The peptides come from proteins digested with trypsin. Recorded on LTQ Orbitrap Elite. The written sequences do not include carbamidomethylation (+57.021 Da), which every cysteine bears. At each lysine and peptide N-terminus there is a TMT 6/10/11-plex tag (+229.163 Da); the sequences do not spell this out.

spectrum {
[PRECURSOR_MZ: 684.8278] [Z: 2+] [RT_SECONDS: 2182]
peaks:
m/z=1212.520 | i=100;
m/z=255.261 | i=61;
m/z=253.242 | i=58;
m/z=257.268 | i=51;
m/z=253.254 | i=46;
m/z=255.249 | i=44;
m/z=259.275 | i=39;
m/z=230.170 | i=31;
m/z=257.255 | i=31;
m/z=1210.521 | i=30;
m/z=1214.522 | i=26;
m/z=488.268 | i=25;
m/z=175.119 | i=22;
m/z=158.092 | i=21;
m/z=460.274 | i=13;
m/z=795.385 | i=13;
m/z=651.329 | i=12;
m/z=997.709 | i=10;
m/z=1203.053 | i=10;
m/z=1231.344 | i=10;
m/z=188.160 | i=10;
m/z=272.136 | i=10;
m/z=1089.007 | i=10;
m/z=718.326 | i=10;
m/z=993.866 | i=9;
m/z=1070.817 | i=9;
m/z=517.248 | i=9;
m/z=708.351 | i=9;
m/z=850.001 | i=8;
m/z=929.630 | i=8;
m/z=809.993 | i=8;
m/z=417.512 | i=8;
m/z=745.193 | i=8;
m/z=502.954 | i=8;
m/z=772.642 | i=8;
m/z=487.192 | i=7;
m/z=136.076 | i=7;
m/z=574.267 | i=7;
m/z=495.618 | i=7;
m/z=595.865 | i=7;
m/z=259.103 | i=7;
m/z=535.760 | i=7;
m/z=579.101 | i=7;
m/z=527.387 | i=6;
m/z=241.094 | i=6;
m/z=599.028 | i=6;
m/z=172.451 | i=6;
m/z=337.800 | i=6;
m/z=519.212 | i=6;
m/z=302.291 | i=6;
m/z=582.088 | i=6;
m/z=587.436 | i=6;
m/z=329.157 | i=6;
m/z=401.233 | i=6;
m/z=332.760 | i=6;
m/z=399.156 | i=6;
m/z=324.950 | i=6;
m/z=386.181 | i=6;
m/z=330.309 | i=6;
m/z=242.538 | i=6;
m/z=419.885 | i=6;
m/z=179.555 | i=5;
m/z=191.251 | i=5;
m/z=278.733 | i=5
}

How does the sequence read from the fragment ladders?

Precursor m/z = 684.8278, charge = 2+, neutral mass = 1367.641 Da.

y-ion ladder, read starting at the C-terminus, from H2O plus a proton (19.018):
y1 175.119: +156.101 = R
y? 517.248: +342.129 = an unresolved gap
y? 574.267: +57.019 = G
y? 718.326: +144.059 = a gap that fits G + S (order open)
Gap between the last y ion and the whole peptide (MH+): 650.32 = an unresolved gap

Here is the b series, read from the N-terminus and starting from a proton (1.007):
b? 401.233: +400.226 = a gap that fits G + N, after taking off the terminal +229.16 (order open)
b? 488.268: +87.035 = S
b? 651.329: +163.061 = Y
b? 708.351: +57.022 = G
b? 795.385: +87.034 = S

These singly charged ions give only part of the sequence: [400.226 Da]SYGSG[342.129 Da]R.

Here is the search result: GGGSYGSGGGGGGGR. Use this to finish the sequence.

(tmt)-GGG accounts for the 400.226 gap (calc. 400.227).
GGGGGG accounts for the 342.129 gap (calc. 342.129).
The peptide's calculated mass is 1367.638 Da.

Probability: 99%
Fragment assignments:
175.119 → y1
517.248 → y7
574.267 → y8
718.326 → y10
401.233 → b3
488.268 → b4
651.329 → b5
708.351 → b6
795.385 → b7
158.092 → y1-NH3
272.136 → y3-NH3
329.157 → y4-NH3
386.181 → y5-NH3
460.274 → a4
136.076 → imm(Y)
230.170 → tag ion